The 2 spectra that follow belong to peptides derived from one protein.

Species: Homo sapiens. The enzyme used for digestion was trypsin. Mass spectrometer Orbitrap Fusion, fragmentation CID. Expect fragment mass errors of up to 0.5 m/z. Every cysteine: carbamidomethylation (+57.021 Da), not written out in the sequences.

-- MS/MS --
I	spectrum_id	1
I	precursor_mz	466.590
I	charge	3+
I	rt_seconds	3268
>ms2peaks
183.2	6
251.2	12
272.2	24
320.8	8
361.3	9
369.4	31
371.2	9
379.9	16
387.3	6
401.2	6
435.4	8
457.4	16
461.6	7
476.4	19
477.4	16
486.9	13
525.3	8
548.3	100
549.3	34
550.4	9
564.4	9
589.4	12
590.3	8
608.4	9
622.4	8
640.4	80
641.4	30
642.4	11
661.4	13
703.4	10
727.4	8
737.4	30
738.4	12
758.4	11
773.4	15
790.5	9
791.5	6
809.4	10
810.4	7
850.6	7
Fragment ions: 272.2 y2 +PR, 401.2 y3 +E, 548.3 y4 +F, 661.4 y5 +I, 758.4 y6 +P, 379.9 y6++, 525.3 b5, 640.4 b6 +D, 320.8 b6++, 737.4 b7 +P, 369.4 b7++, 850.6 b8 +I, 622.4 b6-H2O, 549.3 y4 isotope, 641.4 b6 isotope, 738.4 b7 isotope
Best candidate: LRPSADPIFEPR
Confidence in the match: 99%

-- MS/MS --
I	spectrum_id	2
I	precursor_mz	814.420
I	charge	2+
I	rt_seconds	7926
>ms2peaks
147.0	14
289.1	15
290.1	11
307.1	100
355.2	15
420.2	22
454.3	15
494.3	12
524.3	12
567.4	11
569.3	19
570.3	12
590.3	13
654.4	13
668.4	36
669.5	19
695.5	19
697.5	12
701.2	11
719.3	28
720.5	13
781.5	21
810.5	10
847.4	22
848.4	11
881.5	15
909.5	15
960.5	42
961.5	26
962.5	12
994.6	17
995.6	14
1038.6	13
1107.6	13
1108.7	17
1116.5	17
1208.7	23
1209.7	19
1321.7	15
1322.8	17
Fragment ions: 147.0 y1 +Q, 307.1 y2 +C, 420.2 y3 +L, 590.3 y5 +GL, 719.3 y6 +E, 847.4 y7 +Q, 960.5 y8 +L, 1116.5 y10 +GV, 569.3 b6, 668.4 b7 +V, 781.5 b8 +L, 909.5 b9 +Q, 1038.6 b10 +E, 1208.7 b12 +GL, 1321.7 b13 +L, 289.1 y2-H2O, 494.3 b5-H2O, 881.5 a9, 669.5 b7 isotope, 848.4 y7 isotope, 961.5 y8 isotope, 1209.7 b12 isotope
Best candidate: DVPSLGVLQEGLLCQ
Confidence in the match: 99%

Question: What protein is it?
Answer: Bromodomain adjacent to zinc finger domain protein 2A (BAZ2A, Q9UIF9).